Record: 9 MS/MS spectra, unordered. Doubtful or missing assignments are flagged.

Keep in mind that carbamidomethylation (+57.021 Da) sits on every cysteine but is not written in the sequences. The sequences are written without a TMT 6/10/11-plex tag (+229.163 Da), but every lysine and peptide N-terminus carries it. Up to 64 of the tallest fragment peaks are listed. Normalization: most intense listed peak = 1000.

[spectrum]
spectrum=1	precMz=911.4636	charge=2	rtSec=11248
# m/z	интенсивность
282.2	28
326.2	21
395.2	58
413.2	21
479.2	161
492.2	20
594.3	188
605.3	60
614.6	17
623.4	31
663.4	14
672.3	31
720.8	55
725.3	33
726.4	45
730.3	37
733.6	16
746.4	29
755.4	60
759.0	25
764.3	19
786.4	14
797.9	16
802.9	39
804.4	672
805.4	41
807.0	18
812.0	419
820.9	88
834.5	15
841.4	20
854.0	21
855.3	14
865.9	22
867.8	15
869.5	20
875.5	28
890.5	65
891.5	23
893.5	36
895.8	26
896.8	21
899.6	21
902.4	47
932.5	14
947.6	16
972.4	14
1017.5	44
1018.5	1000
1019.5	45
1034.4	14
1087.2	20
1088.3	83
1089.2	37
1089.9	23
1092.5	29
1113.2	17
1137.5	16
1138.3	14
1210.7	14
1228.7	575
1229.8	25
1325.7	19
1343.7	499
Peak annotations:
ion	m/z
y4+	479.2
y5+	594.3
y7+	804.4
y7+ isotope	805.4
y8+	875.5
b6+	890.5
b6+ isotope	891.5
b8+	1018.5
b8+ isotope	1019.5
y10+	1092.5
b10-H2O+	1210.7
b10+	1228.7
b10+ isotope	1229.8
b11-H2O+	1325.7
b11+	1343.7
Possible identities: {"TLQGTCGAPIDPSIY": 0.90}

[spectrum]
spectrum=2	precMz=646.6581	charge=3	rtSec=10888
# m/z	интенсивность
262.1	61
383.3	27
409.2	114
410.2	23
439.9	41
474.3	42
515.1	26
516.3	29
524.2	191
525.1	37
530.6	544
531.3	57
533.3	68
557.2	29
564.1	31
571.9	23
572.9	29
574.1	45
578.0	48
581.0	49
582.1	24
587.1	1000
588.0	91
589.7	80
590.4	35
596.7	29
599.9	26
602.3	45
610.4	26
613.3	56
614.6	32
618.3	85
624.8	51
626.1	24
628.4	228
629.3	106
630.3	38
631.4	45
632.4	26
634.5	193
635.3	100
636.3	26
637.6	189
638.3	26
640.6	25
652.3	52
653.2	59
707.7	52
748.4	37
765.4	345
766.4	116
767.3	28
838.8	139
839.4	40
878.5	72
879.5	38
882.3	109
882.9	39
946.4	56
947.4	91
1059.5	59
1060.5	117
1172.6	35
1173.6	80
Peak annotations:
ion	m/z
y2+	262.1
y3+	409.2
y3+ isotope	410.2
y7++	439.9
y4+	524.2
y4+ isotope	525.1
b7++	530.6
b8++	587.1
y10++	618.3
y5+	652.3
y6-NH3+	748.4
y6+	765.4
y6+ isotope	766.4
b12++	838.8
y7+	878.5
y7+ isotope	879.5
b13++	882.3
b6+	947.4
b7+	1060.5
b8+	1173.6
Possible identities: {"Q(deam)QSEEDLLLQDFSR": 0.75, "QQ(deam)SEEDLLLQDFSR": 0.25}

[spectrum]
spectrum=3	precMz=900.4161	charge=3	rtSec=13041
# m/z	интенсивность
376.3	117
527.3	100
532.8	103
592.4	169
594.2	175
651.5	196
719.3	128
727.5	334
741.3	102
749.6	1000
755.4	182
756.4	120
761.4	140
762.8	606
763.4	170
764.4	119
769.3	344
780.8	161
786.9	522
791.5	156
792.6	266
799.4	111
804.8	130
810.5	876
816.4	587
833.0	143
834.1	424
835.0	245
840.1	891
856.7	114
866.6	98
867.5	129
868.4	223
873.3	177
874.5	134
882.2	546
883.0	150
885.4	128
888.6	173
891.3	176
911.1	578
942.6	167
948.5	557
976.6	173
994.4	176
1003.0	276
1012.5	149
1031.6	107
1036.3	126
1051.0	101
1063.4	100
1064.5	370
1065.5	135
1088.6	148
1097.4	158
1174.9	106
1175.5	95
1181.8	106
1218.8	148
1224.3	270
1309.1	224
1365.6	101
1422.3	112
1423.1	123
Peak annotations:
ion	m/z
b3+	527.3
b10++	727.5
b5+	741.3
b11++	762.8
b12++	791.5
y7+	816.4
b15++	942.6
y9+	1031.6
b7+	1064.5
b7+ isotope	1065.5
b17++	1088.6
y11+	1175.5
b20++	1224.3
Possible identities: {"SPLTICYPEYAGSNTYEEAAAY": 0.90}

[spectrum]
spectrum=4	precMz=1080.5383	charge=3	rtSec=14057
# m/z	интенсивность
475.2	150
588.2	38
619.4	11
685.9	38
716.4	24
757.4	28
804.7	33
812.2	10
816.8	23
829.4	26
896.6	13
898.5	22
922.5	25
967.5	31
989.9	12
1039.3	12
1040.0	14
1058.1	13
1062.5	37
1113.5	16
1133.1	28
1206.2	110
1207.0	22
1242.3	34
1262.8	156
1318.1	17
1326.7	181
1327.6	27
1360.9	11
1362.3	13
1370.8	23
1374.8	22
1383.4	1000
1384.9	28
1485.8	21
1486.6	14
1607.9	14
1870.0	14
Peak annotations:
ion	m/z
y4+	475.2
y5+	588.2
y10++	685.9
y6+	716.4
b5+	757.4
b12++	804.7
y12++	816.8
y7+	829.4
y13++	898.5
b7+	967.5
b17++	1206.2
y19++	1242.3
b18++	1262.8
b19++	1326.7
y10+	1370.8
b20++	1383.4
y22++	1384.9
y11+	1485.8
y11+ isotope	1486.6
b12+	1607.9
Possible identities: {"ELN(deam)GLPIM(ox)ESNYFDPSKIQLPEDD": 0.40, "ELNGLPIM(ox)ESN(deam)YFDPSKIQLPEDD": 0.05}

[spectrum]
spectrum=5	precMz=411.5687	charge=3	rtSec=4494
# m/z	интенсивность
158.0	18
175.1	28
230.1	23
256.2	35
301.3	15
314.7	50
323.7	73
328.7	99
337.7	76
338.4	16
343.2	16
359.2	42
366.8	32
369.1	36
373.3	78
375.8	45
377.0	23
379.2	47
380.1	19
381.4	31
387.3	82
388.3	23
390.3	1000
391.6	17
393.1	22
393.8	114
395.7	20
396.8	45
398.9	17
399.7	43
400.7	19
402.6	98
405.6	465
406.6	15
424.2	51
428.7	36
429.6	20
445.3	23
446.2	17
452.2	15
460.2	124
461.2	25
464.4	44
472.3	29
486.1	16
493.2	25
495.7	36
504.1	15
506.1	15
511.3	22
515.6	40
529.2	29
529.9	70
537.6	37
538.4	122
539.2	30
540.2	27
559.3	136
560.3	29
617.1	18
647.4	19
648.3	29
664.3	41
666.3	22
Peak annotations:
ion	m/z
y1+	175.1
b4-H2O++	328.7
y3+	359.2
b5++	387.3
b2+	424.2
y4+	460.2
y4+ isotope	461.2
b3+	511.3
y5+	559.3
y5+ isotope	560.3
Possible identities: {"GHSYVTAIR": 0.98}

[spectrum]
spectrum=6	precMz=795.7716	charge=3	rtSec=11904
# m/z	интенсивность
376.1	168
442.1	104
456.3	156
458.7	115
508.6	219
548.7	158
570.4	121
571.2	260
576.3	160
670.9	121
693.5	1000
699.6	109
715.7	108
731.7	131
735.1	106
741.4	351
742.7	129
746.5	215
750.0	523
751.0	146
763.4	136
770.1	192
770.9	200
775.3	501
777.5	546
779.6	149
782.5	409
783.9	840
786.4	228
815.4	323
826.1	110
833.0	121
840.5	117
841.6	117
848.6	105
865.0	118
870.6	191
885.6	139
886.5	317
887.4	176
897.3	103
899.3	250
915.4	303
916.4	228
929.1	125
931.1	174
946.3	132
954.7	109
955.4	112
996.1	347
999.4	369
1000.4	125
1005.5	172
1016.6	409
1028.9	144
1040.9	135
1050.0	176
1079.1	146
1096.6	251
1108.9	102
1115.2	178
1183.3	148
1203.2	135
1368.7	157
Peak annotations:
ion	m/z
y4-H2O+	456.3
y5+	571.2
b11++	693.5
b12++	750.0
y15++	770.9
y7+	815.4
y8+	886.5
y8+ isotope	887.4
b6+	915.4
b6+ isotope	916.4
y9+	999.4
y9+ isotope	1000.4
b17++	1005.5
b7+	1016.6
b8-NH3+ or b19-H2O++	1096.6
y13+	1368.7
Possible identities: {"M(ox)LQLIATPSNALADEPVSIR selected as M+1": 0.90}

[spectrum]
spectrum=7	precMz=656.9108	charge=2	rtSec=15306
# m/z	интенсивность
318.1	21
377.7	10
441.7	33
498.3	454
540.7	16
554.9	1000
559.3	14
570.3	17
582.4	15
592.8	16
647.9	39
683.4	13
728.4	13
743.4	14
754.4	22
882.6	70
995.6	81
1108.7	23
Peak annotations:
ion	m/z
y2+	318.1
y4+	559.3
precursor-H2O++	647.9
b5+	683.4
b6+	754.4
b7+	882.6
b8+	995.6
b9+	1108.7
Possible identities: {"ALGVLAQLIW": 0.90}

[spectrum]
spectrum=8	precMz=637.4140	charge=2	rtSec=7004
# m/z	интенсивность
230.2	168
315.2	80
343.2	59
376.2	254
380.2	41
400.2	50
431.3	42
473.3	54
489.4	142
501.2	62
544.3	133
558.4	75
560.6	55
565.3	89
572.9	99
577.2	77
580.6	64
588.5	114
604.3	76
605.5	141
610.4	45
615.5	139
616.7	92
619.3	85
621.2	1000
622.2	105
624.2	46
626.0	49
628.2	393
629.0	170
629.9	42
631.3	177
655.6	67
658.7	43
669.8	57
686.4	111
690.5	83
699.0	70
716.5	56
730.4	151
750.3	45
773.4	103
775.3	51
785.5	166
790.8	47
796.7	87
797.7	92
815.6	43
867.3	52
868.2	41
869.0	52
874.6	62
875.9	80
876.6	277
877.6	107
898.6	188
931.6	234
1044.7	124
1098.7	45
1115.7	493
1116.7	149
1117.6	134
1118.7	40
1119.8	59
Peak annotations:
ion	m/z
a1+	315.2
b1+	343.2
y1+	376.2
b2+	400.2
a3+	473.3
y2+	489.4
b3+	501.2
b4+	558.4
y3+	588.5
precursor-H2O++	628.2
b5+	686.4
y4+	716.5
y5+	773.4
b6+	785.5
y6+	874.6
b7+	898.6
y7+	931.6
Possible identities: {"LGTGQVIK": 0.99}

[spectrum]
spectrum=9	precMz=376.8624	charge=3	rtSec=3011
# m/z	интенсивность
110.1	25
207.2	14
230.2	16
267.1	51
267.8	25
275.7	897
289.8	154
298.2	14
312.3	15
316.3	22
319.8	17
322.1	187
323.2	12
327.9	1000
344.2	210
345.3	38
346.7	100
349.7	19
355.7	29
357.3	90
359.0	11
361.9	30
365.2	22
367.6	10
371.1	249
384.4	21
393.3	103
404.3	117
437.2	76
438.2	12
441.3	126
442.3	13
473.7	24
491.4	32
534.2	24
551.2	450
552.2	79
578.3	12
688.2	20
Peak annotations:
ion	m/z
Imm-H	110.1
y4-H2O++	267.1
y4++	275.7
b3++	289.8
a1+	316.3
y2+	322.1
b1+	344.2
b4++	346.7
precursor-H2O+++	371.1
y6++	393.3
b5++	404.3
y3+	437.2
y3+ isotope	438.2
b2+	441.3
b2+ isotope	442.3
y4-NH3+	534.2
y4+	551.2
y4+ isotope	552.2
y5+	688.2
Possible identities: {"NPHNDRF": 0.99}

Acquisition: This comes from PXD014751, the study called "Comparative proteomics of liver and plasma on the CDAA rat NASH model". The sample was obtained from Rattus norvegicus. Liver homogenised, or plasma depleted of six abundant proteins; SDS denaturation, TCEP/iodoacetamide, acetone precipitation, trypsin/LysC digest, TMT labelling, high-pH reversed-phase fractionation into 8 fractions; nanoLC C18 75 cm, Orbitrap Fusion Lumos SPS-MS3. Experimental condition: strain: Han Wistar (RjHan:WI); time: 12 weeks on diet; diet: CDAA and CSAA animals mixed in one TMT plex. Digestion was done with trypsin. Precursors were fragmented using CID; instrument: Orbitrap Fusion Lumos. Expect fragment mass errors of up to 0.5 m/z.